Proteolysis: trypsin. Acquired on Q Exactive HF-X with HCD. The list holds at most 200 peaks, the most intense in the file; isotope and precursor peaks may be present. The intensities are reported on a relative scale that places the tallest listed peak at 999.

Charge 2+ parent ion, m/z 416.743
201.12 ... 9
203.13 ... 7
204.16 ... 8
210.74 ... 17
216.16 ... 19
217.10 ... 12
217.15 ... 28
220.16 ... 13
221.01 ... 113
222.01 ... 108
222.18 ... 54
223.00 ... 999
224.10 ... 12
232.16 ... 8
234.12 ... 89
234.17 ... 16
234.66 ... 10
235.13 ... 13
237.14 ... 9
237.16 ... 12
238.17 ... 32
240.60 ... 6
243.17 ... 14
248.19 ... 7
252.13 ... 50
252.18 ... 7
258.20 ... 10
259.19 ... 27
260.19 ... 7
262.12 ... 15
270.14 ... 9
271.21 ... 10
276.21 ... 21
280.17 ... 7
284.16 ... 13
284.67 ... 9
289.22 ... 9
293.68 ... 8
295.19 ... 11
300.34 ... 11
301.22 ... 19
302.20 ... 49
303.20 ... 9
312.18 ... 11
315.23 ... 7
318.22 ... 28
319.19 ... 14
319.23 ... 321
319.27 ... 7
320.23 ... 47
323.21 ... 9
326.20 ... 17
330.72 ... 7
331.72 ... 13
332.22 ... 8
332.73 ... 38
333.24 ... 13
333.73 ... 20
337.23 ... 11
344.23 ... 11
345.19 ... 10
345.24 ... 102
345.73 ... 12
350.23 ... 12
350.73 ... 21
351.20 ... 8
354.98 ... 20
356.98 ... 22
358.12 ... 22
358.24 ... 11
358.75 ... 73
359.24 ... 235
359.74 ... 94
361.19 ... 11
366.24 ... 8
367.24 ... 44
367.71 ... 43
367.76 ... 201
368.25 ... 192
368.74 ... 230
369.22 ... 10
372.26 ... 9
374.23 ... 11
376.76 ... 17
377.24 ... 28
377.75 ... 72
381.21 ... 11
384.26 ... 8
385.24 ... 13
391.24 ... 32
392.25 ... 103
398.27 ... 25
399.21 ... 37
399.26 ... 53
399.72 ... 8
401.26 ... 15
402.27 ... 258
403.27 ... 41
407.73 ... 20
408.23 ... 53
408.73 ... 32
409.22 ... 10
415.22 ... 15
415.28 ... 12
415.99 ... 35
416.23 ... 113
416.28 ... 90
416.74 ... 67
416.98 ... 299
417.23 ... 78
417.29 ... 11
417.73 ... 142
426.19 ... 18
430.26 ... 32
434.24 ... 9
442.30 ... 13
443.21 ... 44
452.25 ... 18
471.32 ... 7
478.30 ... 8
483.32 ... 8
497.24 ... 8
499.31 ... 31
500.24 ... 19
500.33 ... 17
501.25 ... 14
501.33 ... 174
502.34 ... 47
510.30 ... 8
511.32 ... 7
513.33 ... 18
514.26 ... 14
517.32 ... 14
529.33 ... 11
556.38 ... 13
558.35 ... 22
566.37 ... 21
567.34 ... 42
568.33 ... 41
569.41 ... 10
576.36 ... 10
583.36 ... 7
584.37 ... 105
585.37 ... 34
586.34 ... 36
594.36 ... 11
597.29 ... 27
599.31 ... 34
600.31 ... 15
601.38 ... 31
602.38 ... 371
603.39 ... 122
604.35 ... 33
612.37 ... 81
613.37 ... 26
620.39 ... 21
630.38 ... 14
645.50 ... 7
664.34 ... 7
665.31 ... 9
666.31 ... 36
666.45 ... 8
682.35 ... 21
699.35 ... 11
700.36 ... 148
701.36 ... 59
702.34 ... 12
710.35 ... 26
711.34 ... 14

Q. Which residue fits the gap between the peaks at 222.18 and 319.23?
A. Gap 97.05: proline (P), residue mass 97.05.

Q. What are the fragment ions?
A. 222.18 [y2]; 319.23 [y3]; 500.24 [y4]; 599.31 [y5]; 700.36 [y6]; 234.17 [b2]; 514.26 [b4]; 682.35 [b6]; 204.16 [y2-18]; 301.22 [y3-18]; 402.27 [y4-98]; 501.33 [y5-98]; 602.38 [y6-98]; 216.16 [b2-18]; 217.15 [b2-17]; 315.23 [b3-18]; 497.24 [b4-17]; 513.33 [b5-98]; 584.37 [b6-98]; 664.34 [b6-18]; 367.76 [prec-98^2]; 407.73 [prec-18^2]; 408.23 [prec-17^2]; 416.74 [prec^2]; 320.23 [y3+i]; 403.27 [y4-98+i]; 502.34 [y5-98+i]; 600.31 [y5+i]; 603.39 [y6-98+i]; 701.36 [y6+i]

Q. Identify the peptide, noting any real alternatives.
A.
  K(+4.03)TVT(+79.97)PAK(+4.03) (confidence 0.99)

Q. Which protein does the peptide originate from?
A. Nucleolin (NCL, P19338), residues 96 to 102.

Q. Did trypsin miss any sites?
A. Count: 0.

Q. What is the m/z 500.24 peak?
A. m/z 500.24 is due to y4, that is, the last 4 residues (TPAK), charge 1+.

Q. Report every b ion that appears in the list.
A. b2, b4 and b6.